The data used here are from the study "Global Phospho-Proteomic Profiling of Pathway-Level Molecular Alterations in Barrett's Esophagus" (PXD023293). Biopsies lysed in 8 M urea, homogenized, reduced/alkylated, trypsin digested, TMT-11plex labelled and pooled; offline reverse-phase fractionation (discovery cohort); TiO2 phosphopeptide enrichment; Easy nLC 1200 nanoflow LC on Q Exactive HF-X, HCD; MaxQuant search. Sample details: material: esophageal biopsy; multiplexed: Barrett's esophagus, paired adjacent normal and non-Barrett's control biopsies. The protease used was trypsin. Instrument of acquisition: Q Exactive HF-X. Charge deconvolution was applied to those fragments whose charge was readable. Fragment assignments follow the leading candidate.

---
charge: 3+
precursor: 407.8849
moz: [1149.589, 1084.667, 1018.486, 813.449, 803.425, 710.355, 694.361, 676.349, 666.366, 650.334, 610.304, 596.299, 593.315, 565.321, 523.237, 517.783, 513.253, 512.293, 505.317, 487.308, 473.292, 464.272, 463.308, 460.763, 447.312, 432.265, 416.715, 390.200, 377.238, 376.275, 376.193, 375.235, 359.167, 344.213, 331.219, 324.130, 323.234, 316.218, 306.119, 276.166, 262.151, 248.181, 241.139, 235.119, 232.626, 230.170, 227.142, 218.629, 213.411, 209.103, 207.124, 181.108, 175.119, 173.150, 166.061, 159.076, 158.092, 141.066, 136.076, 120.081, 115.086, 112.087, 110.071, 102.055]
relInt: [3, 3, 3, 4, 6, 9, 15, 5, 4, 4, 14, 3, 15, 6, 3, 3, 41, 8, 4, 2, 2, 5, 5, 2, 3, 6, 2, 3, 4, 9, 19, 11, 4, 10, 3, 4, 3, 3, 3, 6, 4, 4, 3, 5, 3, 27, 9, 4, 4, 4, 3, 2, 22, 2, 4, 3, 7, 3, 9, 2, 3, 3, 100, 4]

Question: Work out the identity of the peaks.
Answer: 175.119 (y1 +R), 276.166 (y2 +T), 375.235 (y3 +V), 512.293 (y4 +H), 331.219 (b1 +(+229.16)-T), 432.265 (b2 +T), 710.355 (b4 +YD), 158.092 (y1-17), 110.071 (Imm-H), 112.087 (Imm-R-17), 136.076 (Imm-Y), 230.170 (tag ion)

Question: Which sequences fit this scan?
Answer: (+229.16)-TTYDHVTR (99%)

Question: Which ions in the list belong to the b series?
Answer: b1, b2 and b4.

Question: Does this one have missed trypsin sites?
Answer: No missed cleavages.